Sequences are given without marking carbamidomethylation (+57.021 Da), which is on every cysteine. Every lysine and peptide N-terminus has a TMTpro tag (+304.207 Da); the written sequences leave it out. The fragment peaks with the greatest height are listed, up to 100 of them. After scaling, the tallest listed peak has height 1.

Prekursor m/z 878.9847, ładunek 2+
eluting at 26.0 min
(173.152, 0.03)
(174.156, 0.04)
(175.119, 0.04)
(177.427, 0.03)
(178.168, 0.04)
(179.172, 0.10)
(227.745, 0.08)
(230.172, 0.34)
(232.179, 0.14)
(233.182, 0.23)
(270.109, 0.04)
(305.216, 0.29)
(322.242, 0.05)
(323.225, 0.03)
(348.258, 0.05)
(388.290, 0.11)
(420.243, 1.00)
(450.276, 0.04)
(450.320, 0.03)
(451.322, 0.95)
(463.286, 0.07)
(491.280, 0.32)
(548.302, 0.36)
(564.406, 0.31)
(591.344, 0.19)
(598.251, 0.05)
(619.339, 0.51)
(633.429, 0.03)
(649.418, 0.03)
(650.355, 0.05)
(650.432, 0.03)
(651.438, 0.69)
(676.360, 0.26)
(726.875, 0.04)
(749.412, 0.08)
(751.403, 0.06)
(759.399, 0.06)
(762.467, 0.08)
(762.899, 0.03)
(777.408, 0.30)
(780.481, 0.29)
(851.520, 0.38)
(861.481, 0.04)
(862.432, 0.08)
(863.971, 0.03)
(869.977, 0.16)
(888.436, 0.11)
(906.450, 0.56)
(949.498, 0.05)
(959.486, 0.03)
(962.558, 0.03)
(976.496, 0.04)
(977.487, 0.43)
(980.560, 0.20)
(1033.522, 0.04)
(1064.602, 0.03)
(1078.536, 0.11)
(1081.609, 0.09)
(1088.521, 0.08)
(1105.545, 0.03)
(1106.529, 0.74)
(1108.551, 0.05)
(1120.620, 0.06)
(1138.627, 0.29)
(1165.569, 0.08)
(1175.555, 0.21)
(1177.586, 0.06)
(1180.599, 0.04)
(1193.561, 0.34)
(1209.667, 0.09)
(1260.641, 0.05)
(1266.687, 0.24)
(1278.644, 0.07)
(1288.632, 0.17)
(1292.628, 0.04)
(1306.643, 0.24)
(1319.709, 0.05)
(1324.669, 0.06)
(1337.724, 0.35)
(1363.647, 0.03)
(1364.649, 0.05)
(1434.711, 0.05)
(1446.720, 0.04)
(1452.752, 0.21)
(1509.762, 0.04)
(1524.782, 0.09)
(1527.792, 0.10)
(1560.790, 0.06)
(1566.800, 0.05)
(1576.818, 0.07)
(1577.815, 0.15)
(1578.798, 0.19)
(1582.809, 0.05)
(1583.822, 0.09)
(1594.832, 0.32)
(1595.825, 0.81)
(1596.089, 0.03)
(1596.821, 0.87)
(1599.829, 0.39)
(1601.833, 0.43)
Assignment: DAGAGTEAESLK (prob. 99%)
PTMs: only the fixed ones
Formula: C62[13C]14H127N15[15N]4O27
Mass error: +2.8 ppm
Share of listed intensity explained: 62%
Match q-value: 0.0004
Protein: Glutamate-rich protein 5 (ERICH5, Q6P6B1)
Position in protein: 133-144
Species: Homo sapiens
Stretches of unproven order: none
Ion assignments: 305.22 intact tag; 420.24 b1; 451.32 y1; 463.29 a2; 491.28 b2; 548.30 b3; 564.41 y2; 591.34 a4; 619.34 b4; 633.43 y3-H2O; 651.44 y3; 676.36 b5; 749.41 a6; 759.40 b6-H2O; 762.47 y4-H2O; 777.41 b6; 780.48 y4; 851.52 y5; 869.98 p-H2O(2+); 888.44 b7-H2O; 906.45 b7; 949.50 a8; 959.49 b8-H2O; 962.56 y6-H2O; 977.49 b8; 980.56 y6; 1078.54 a9; 1081.61 y7; 1088.52 b9-H2O; 1106.53 b9; 1120.62 y8-H2O; 1138.63 y8; 1165.57 a10; 1175.56 b10-H2O; 1193.56 b10; 1209.67 y9; 1266.69 y10; 1288.63 b11-H2O; 1306.64 b11; 1319.71 y11-H2O; 1337.72 y11

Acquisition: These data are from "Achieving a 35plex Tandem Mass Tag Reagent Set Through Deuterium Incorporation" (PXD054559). The specimen is from Homo sapiens. Recorded for this sample: material: cells. Peptides were produced with trypsin as the protease. These are HCD spectra.